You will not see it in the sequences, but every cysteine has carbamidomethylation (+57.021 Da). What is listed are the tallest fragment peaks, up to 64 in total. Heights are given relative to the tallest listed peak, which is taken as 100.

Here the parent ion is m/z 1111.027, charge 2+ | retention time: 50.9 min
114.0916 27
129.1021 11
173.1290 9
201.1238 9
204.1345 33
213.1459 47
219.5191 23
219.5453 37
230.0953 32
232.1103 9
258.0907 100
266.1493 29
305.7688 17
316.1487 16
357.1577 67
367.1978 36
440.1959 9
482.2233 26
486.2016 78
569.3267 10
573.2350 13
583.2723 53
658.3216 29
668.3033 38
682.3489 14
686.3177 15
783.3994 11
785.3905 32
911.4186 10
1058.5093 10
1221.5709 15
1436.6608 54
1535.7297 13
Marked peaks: 204.1345 y2; 367.1978 y3; 482.2233 y4; 583.2723 y5; 682.3489 y6; 783.3994 y7; 1058.5093 y9; 1221.5709 y10; 1436.6608 y12; 1535.7297 y13; 258.0907 b2; 357.1577 b3; 486.2016 b4; 573.2350 b5; 686.3177 b6; 785.3905 b7; 129.1021 y1-18; 668.3033 b6-18; 230.0953 a2; 658.3216 a6; 173.1290 SL-28 internal; 201.1238 SL internal; 316.1487 VES internal
What it could be:
#1 PCVESLVSQYFQTVTDYGK [0.99]
Modifications: only the fixed ones
Molecular formula: C99H149N23O33S
Protein match: Apolipoprotein A-II (APOA2, P02652)
Organism: Homo sapiens
Neutral mass: 2220.039 Da
Cleavage: one end was not made by the enzyme
Order not shown by the fragments: P1-C2, S8-Q9, F11-Q12, G18-K19

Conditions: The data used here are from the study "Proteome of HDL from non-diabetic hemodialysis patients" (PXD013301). Sample source (organism): Homo sapiens. Recorded for this sample: material: HDL from plasma; clinical group: healthy control (potential kidney donor). The protease here was trypsin. MS instrument: Q Exactive.